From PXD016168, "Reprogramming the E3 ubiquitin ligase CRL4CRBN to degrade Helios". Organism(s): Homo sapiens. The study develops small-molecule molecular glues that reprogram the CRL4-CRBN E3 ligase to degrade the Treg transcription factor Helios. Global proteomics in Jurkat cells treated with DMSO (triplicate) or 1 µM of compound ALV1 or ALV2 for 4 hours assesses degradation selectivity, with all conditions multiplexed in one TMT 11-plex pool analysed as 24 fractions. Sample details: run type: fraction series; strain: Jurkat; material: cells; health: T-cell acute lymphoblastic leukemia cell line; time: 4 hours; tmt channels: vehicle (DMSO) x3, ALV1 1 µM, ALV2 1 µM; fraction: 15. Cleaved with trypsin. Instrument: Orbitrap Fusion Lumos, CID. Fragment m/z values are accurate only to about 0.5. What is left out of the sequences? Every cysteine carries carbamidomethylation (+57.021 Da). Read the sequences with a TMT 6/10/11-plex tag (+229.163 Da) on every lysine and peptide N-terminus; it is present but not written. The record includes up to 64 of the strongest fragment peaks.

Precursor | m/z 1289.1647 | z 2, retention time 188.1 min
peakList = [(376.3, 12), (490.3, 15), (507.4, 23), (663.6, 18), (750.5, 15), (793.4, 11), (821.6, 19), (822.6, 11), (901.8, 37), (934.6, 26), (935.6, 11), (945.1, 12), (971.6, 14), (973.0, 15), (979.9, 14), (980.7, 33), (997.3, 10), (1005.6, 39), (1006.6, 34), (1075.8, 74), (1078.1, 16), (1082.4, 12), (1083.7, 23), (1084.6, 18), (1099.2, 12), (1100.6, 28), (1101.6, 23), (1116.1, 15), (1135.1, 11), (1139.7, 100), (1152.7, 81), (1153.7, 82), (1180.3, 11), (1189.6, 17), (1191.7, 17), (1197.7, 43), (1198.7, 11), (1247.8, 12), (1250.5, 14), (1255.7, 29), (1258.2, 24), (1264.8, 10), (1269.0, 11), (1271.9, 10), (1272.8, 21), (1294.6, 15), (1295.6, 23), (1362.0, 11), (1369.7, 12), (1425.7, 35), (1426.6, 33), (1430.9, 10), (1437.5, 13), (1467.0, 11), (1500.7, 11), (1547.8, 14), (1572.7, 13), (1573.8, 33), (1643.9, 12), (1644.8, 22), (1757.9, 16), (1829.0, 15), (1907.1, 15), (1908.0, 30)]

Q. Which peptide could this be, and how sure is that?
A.
1. LFPYALAFMPPGYEEDMK | 99%

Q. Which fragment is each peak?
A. 376.3 (y1); 490.3 (b2 or y2-NH3); 507.4 (y2); 750.5 (b4); 793.4 (a5); 821.6 (b5); 934.6 (b6); 935.6 (b6 iso1); 1005.6 (b7); 1100.6 (y7); 1101.6 (y7 iso1); 1152.7 (b8); 1197.7 (y8); 1198.7 (y8 iso1); 1294.6 (y9); 1425.7 (y10); 1426.6 (y10 iso1); 1572.7 (y11); 1643.9 (y12)